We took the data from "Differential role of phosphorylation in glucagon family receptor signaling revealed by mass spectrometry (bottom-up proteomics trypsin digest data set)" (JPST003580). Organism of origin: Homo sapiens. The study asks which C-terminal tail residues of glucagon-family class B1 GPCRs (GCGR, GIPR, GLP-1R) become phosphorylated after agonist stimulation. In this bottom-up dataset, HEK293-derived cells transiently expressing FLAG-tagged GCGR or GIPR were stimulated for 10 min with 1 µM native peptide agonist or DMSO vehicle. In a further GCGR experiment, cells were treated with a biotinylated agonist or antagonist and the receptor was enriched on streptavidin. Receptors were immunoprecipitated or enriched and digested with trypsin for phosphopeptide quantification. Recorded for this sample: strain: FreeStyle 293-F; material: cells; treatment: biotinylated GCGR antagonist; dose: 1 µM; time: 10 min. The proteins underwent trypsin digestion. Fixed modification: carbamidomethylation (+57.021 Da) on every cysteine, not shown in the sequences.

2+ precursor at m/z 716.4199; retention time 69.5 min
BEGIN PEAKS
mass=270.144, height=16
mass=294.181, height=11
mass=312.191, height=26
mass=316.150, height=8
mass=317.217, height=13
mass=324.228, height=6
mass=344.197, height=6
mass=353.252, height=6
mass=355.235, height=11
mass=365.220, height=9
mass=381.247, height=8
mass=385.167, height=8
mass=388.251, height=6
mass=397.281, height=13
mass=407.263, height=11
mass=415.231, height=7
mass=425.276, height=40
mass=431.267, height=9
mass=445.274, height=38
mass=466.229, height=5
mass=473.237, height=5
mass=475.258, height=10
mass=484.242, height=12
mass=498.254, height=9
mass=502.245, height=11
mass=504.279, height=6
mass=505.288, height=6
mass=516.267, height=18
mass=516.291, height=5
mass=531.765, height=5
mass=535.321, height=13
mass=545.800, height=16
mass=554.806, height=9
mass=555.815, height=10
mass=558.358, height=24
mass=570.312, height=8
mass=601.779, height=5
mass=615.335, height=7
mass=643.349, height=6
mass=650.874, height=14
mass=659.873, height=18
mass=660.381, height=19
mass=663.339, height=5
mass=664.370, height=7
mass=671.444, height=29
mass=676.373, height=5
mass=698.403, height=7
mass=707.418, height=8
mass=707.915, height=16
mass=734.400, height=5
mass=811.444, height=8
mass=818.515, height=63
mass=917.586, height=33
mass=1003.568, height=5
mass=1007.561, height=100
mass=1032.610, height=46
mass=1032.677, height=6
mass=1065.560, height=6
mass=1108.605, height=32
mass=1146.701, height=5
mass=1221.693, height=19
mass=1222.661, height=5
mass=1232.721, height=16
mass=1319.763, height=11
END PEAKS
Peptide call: LPLTPVFEGLAFK - high
PTMs: none; Calculated monoisotopic mass: 1430.8173 Da; Share of listed intensity explained: 45%; Cleavages seen: 9 of 12; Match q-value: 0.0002; Species: Homo sapiens; Neutral mass: 1430.825 Da
Peak assignments:
BEGIN PEAKS
mass=270.144, height=16 n/a
mass=294.181, height=11 y2
mass=312.191, height=26 internal PLT
mass=316.150, height=8 n/a
mass=317.217, height=13 n/a
mass=324.228, height=6 b3
mass=344.197, height=6 internal PVF
mass=353.252, height=6 n/a
mass=355.235, height=11 n/a
mass=365.220, height=9 y3
mass=381.247, height=8 n/a
mass=385.167, height=8 n/a
mass=388.251, height=6 n/a
mass=397.281, height=13 a4
mass=407.263, height=11 b4-H2O
mass=415.231, height=7 n/a
mass=425.276, height=40 b4
mass=431.267, height=9 n/a
mass=445.274, height=38 n/a
mass=466.229, height=5 n/a
mass=473.237, height=5 internal PVFE
mass=475.258, height=10 n/a
mass=484.242, height=12 n/a
mass=498.254, height=9 n/a
mass=502.245, height=11 n/a
mass=504.279, height=6 y9++
mass=505.288, height=6 n/a
mass=516.267, height=18 n/a
mass=516.291, height=5 n/a
mass=531.765, height=5 n/a
mass=535.321, height=13 y5
mass=545.800, height=16 y10-H2O++
mass=554.806, height=9 y10++
mass=555.815, height=10 n/a
mass=558.358, height=24 n/a
mass=570.312, height=8 n/a
mass=601.779, height=5 n/a
mass=615.335, height=7 n/a
mass=643.349, height=6 internal PVFEGL
mass=650.874, height=14 y12-H2O++
mass=659.873, height=18 y12++
mass=660.381, height=19 y12++ 13C
mass=663.339, height=5 n/a
mass=664.370, height=7 y6
mass=671.444, height=29 n/a
mass=676.373, height=5 n/a
mass=698.403, height=7 n/a
mass=707.418, height=8 precursor-H2O++
mass=707.915, height=16 precursor-NH3++
mass=734.400, height=5 n/a
mass=811.444, height=8 y7
mass=818.515, height=63 n/a
mass=917.586, height=33 n/a
mass=1003.568, height=5 n/a
mass=1007.561, height=100 y9
mass=1032.610, height=46 n/a
mass=1032.677, height=6 n/a
mass=1065.560, height=6 n/a
mass=1108.605, height=32 y10
mass=1146.701, height=5 n/a
mass=1221.693, height=19 y11
mass=1222.661, height=5 n/a
mass=1232.721, height=16 n/a
mass=1319.763, height=11 n/a
END PEAKS
Looks chimeric with: LSSLDVFIIGAVAK (2+, m/z 716.92): 317.217 (y3), 445.274 (y5), 516.267 (b5), 558.358 (y6), 615.335 (b6), 671.444 (y7), 818.515 (y8), 917.586 (y9), 1032.610 (y10), 1232.721 (y12), 1319.763 (y13)